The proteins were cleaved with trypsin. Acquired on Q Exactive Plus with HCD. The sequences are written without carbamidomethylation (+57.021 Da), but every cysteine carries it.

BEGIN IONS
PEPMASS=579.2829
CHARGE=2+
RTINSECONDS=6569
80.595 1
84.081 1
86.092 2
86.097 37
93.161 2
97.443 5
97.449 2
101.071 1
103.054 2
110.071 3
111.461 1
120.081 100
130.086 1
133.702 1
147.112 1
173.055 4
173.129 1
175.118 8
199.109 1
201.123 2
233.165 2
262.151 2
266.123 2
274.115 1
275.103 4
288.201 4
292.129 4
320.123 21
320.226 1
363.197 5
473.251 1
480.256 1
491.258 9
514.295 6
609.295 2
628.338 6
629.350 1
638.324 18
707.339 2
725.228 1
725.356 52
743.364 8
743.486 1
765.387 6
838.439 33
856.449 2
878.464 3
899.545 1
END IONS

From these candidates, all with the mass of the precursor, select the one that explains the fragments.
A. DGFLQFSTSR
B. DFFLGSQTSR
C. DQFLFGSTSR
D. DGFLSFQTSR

D
Matched b and y ions by option: 7 for A, 4 for B, 3 for C and 9 for D.

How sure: 99%
Matched peaks: {"175.12": "y1", "262.15": "y2", "363.20": "y3", "491.26": "y4", "638.32": "y5", "725.36": "y6", "838.44": "y7", "173.06": "b2", "320.12": "b3", "707.34": "y6-18", "292.13": "a3", "173.13": "internal LS-28", "201.12": "internal LS", "86.10": "immonium L/I", "101.07": "immonium Q", "120.08": "immonium F"}